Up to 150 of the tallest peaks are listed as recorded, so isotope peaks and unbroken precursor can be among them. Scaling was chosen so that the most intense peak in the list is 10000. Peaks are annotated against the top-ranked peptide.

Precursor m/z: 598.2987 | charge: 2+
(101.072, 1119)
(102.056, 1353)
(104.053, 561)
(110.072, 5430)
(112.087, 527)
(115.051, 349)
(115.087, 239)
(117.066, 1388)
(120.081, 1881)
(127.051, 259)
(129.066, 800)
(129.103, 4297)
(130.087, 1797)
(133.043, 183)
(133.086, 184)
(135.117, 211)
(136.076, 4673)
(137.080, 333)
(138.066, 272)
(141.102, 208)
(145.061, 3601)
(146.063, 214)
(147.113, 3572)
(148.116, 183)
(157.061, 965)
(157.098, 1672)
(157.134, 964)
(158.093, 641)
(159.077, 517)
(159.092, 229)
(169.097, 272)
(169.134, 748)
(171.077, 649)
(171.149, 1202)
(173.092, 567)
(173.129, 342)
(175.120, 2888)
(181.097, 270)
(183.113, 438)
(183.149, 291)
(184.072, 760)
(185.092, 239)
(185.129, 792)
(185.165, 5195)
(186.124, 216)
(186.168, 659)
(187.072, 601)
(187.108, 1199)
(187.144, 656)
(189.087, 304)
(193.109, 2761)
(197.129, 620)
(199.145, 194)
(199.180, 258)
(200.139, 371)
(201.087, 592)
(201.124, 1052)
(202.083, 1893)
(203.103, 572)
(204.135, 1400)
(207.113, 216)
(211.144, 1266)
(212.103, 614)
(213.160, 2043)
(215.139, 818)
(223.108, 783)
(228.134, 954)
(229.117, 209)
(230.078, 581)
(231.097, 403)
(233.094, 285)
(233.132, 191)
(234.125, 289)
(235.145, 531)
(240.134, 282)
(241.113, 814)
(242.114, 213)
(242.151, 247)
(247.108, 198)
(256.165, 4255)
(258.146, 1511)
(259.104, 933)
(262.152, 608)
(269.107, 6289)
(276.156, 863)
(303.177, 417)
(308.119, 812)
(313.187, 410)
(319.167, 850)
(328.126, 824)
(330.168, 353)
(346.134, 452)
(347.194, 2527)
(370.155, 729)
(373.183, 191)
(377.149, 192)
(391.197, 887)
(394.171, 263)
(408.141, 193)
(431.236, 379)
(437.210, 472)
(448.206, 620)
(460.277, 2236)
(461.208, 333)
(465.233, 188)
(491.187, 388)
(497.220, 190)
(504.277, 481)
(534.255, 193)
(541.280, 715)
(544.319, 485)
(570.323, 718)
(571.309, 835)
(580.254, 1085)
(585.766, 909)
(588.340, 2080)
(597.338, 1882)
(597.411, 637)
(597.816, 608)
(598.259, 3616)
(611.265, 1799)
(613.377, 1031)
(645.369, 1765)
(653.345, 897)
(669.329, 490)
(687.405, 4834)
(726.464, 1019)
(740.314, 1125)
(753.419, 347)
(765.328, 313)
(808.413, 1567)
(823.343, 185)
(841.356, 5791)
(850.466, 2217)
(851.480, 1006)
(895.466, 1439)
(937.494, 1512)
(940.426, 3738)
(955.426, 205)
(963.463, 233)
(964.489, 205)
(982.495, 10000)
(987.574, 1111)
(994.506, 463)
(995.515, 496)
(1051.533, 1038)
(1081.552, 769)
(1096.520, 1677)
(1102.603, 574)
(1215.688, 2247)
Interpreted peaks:
687.405,y6
136.076,immonium Y
129.103,y1-H2O
145.061,b2
147.113,y1
347.194,y3
460.277,y4
850.466,y7
588.340,y5
202.083,b3
130.087,y1-NH3
937.494,y8
258.146,y2-H2O
117.066,a2
102.056,immonium E
101.072,immonium Q
1051.533,y10
259.104,b4
391.197,int YVQ
276.156,y2
571.309,y5-NH3
328.126,b5-H2O
184.072,b3-H2O
570.323,y5-H2O
346.134,b5
313.187,int QLA
491.187,b6-H2O
330.168,y3-NH3
137.080,immonium Y M+1
127.051,b2-H2O
146.063,b2 M+1
148.116,y1 M+1
First choice: SGGGSYVQLAEK [very high]
Mods: none
Chemical formula: C51H82N14O19
Organism: Trypanosoma brucei
Observed mass: 1194.583 Da

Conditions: The sample material stems from Trypanosoma brucei. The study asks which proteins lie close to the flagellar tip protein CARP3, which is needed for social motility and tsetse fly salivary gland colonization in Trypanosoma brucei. Sample conditions: material: cells; time: bloodstream form. The proteins had been digested by trypsin. MS/MS acquired on Q Exactive. These are deconvoluted peaks, so an ion of higher charge, the precursor included, can appear at its 1+ m/z.